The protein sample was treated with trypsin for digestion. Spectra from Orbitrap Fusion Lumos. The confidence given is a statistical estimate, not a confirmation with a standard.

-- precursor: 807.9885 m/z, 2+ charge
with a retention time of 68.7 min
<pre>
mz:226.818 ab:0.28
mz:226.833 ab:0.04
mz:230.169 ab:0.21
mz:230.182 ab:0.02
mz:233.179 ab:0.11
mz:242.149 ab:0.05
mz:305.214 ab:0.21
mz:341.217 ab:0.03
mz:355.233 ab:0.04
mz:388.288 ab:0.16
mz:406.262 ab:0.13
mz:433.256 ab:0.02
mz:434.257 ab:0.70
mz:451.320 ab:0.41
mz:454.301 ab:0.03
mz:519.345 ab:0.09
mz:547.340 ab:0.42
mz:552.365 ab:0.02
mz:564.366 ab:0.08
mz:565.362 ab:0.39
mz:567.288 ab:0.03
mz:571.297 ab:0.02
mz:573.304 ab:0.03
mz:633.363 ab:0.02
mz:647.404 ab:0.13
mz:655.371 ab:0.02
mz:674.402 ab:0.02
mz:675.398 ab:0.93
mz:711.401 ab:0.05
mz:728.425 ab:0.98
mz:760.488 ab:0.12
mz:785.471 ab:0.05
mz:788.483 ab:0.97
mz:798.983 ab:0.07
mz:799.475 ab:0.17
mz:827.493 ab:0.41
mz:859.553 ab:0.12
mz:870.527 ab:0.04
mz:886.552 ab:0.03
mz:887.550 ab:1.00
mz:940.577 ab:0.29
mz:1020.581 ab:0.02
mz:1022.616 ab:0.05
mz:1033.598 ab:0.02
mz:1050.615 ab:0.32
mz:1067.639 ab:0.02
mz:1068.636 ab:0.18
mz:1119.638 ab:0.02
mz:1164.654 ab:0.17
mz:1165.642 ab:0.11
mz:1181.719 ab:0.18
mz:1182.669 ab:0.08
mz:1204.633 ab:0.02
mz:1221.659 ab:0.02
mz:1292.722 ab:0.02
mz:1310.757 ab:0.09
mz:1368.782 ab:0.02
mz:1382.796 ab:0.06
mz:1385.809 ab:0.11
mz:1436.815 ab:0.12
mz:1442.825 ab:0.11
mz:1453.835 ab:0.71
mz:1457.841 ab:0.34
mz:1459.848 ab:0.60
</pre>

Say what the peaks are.
242.149	internal LQ
305.214	whole tag
341.217	internal QLV
355.233	internal LQL
406.262	a1
434.257	b1
451.320	y1
454.301	internal LQLV
519.345	a2
547.340	b2
565.362	y2
647.404	a3
675.398	b3
711.401	y3-NH3
728.425	y3
760.488	a4
788.483	b4
798.983	precursor-H2O^2+
799.475	precursor-NH3^2+
827.493	y4
859.553	a5
870.527	b5-NH3
887.550	b5
940.577	y5
1022.616	a6
1050.615	b6
1068.636	y6
1164.654	b7
1181.719	y7

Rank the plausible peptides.
[TMTpro]-ELQLVYNK[TMTpro] [99%]

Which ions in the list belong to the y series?
y1, y2, y3, y4, y5, y6 and y7.

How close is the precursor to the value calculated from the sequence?
The calculated value is m/z 807.9892, and the resulting error is -0.8 ppm.

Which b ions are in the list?
b1, b2, b3, b4, b5, b6 and b7.